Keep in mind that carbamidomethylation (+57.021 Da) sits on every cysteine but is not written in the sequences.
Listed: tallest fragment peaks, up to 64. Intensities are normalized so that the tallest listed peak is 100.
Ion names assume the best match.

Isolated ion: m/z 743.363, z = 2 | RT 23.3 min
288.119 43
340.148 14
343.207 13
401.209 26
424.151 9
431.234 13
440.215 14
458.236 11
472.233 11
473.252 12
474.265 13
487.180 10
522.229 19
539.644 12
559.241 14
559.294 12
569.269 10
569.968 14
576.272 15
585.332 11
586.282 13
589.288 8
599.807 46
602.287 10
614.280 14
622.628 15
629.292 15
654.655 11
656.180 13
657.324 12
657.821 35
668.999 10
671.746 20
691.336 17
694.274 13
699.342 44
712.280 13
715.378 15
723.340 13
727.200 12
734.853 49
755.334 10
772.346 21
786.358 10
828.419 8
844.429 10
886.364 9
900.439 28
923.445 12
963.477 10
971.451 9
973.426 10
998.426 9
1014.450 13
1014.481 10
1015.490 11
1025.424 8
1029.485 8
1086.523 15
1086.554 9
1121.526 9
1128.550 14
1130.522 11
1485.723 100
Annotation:
* 288.119 = b3
* 343.207 = y3
* 401.209 = b4
* 440.215 = b5-H2O
* 585.332 = y5
* 586.282 = b6
* 599.807 = y11^2
* 657.324 = y12^2
* 734.853 = prec-NH3^2
* 755.334 = b8-NH3
* 772.346 = b8
* 900.439 = y8
* 1014.481 = b10
* 1015.490 = b10 isotope
* 1485.723 = prec
Candidate peptides:
1. TADLGQGEEIEPAR (confidence 99%)
Modifications: none; Molecular formula: C61H100N18O25; Intensity explained: 39%; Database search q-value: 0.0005; Measured neutral mass: 1484.711 Da; Peptide ends: one end was not made by the enzyme

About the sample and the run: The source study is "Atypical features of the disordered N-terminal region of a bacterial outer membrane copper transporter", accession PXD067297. The sample comes from Caulobacter vibrioides NA1000. Experimental condition: strain: NA1000; medium: PYE. The peptides result from digestion with trypsin. Instrument = timsTOF Pro.